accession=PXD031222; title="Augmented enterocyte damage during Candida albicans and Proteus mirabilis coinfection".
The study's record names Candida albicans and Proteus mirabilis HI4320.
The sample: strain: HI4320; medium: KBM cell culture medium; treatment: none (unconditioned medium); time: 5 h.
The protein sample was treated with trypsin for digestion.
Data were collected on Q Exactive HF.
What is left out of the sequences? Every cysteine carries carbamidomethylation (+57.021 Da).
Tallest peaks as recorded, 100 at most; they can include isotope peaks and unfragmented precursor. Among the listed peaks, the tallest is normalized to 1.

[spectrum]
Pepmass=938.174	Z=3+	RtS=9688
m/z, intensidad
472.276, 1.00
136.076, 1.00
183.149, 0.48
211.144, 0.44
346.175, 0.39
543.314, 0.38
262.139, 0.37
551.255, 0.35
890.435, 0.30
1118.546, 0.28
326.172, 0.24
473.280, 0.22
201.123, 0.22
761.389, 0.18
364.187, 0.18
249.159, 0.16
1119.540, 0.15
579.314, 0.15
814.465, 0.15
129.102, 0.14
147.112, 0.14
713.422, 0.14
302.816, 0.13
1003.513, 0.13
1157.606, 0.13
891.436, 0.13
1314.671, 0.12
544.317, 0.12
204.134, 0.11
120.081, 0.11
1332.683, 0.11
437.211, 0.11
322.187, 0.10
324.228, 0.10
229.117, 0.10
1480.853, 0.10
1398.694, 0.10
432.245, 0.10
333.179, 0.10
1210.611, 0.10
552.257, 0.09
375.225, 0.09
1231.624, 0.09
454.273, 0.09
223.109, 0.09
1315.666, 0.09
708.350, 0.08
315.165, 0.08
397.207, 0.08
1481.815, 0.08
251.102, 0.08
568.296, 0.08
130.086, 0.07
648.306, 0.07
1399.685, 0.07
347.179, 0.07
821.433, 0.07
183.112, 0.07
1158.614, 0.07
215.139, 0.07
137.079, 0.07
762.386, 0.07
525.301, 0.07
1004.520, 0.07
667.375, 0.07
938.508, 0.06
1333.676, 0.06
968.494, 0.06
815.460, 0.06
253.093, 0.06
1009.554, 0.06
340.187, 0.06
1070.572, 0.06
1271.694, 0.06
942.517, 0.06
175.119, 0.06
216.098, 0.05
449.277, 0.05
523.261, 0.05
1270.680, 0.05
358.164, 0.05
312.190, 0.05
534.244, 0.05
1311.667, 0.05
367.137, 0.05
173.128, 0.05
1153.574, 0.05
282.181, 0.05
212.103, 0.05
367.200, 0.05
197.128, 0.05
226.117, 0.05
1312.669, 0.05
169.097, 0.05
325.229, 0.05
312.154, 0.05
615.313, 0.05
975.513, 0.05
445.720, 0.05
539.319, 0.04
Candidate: ALHDNPLELDLTPLLSQQTGIAPLDK
Probability: 99%
Modified residues: none | Theoretical neutral mass: 2811.5018 Da | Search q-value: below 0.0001 | Observed mass: 2811.500 Da | Residues the ladder does not order: A1-H3, P13-L14, G20-I21
Peak labels: 129.102 [y1-H2O], 130.086 [y1-NH3], 147.112 [y1], 169.097 [internal AP], 183.149 [internal PL-CO], 197.128 [internal LT-H2O], 211.144 [internal PL], 212.103 [internal NP], 215.139 [internal LT], 216.098 [internal SQ], 229.117 [internal LD], 253.093 [internal HD], 262.139 [y2], 282.181 [internal IAP], 312.190 [internal LTP], 322.187 [b3], 324.228 [internal PLL], 325.229 [internal PLL M+1], 326.172 [internal PLD], 340.187 [internal PLE], 367.137 [internal HDN], 375.225 [y3], 397.207 [internal APLD], 437.211 [b4], 445.720 [b8^2], 454.273 [y4-H2O], 472.276 [y4], 473.280 [y4 M+1], 523.261 [a5], 525.301 [y5-H2O], 539.319 [internal PLLSQ], 543.314 [y5], 544.317 [y5 M+1], 551.255 [b5], 552.257 [b5 M+1], 568.296 [internal PLELD], 579.314 [y11^2], 648.306 [b6], 667.375 [internal PLLSQQ], 713.422 [y7], 761.389 [b7], 762.386 [b7 M+1], 814.465 [y8], 890.435 [b8], 891.436 [b8 M+1], 942.517 [y9], 1003.513 [b9], 1004.520 [b9 M+1], 1070.572 [y10], 1118.546 [b10], 1157.606 [y11], 1158.614 [y11 M+1], 1231.624 [b11], 1270.680 [y12], 1271.694 [y12 M+1], 1314.671 [b12-H2O], 1315.666 [b12-H2O M+1], 1332.683 [b12], 1333.676 [b12 M+1], 1480.853 [y14]
Further peaks fit a co-eluting peptide: ISYISTGGGAFLEFVEGK, 2+, precursor 937.98. Ions: 201.123 [b2], 204.134 [y2], 333.179 [y3], 364.187 [b3], 432.245 [y4], 708.350 [y6], 821.433 [y7], 1210.611 [y12], 1398.694 [y14]